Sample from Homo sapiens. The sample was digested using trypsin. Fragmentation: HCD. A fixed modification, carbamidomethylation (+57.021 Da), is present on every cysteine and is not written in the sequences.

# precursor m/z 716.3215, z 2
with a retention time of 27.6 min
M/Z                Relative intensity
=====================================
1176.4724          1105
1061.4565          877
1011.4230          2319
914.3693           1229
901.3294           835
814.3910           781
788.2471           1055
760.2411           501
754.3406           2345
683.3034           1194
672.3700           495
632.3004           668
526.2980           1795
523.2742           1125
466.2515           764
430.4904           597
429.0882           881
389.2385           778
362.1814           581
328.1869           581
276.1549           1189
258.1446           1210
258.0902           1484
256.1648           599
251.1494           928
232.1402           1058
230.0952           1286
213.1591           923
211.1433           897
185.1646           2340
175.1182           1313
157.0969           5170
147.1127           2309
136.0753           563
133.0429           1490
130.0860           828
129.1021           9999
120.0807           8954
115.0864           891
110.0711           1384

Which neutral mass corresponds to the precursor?
Neutral mass: 1430.628 Da; formula: (m/z − 1.00728) × 2.

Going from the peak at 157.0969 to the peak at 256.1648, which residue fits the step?
Between the peaks lies a gap of 99.0679, matching valine (V), for which the residue mass is 99.0684.

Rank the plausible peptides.
(carb)-LVDSCCQHLEK, very high

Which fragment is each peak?
y1 (147.11), y2 (276.15), y3 (389.24), y4 (526.30), y6 (814.39), y8 (1061.46), y9 (1176.47), b1 (157.10), b2 (256.16), y1-NH3 (130.09), y2-H2O (258.14), a1 (129.10), int(HL) (251.15), imm. H (110.07), imm. C(cam) (133.04)

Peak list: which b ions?
b1 and b2.